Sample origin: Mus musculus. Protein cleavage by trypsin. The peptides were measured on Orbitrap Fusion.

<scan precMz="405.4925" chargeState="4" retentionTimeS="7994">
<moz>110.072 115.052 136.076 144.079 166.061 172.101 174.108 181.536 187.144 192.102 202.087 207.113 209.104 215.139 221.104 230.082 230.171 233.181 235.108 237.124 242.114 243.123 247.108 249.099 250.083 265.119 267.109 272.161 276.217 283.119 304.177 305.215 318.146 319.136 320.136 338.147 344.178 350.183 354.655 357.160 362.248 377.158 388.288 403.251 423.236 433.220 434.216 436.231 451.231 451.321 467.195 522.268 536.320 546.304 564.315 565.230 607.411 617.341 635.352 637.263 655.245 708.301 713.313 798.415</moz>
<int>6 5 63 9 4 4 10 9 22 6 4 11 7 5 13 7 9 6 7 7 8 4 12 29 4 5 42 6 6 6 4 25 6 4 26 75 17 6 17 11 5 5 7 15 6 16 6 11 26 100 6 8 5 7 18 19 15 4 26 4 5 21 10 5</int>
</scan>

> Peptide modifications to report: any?
Yes, the following: a TMTpro tag on K12.

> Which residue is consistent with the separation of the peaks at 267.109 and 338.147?
The two peaks differ by 71.038; this matches alanine (A), residue mass 71.037.

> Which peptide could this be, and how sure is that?
EHALLAYTLGVK(+304.21)
Posterior probability: 99%
Alternative assignments: none found

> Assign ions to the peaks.
110.072: H immonium; 136.076: Y immonium; 187.144: internal-TL-CO; 207.113: internal-AY-CO; 209.104: internal-HA; 215.139: internal-TL; 235.108: internal-AY; 237.124: internal-YT-CO; 247.108: internal-YT-H2O; 249.099: b2-H2O; 265.119: internal-YT; 267.109: b2; 272.161: internal-TLG; 305.215: intact tag; 320.136: b3-H2O; 338.147: b3; 423.236: a4; 433.220: b4-H2O; 451.231: b4; 451.321: y1; 536.320: a5; 546.304: b5-H2O; 564.315: b5; 607.411: y3; 617.341: b6-H2O; 635.352: b6; 798.415: b7

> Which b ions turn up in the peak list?
b2, b3, b4, b5, b6 and b7.

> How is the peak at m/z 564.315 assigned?
The ion at m/z 564.315 is b5, corresponding to the first 5 residues (EHALL), charge 1+.

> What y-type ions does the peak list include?
y1 and y3.

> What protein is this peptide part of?
Elongation factor 1-alpha 1 (Eef1a1, P10126), residues 135 to 146; number of other genes with the same peptide: 1.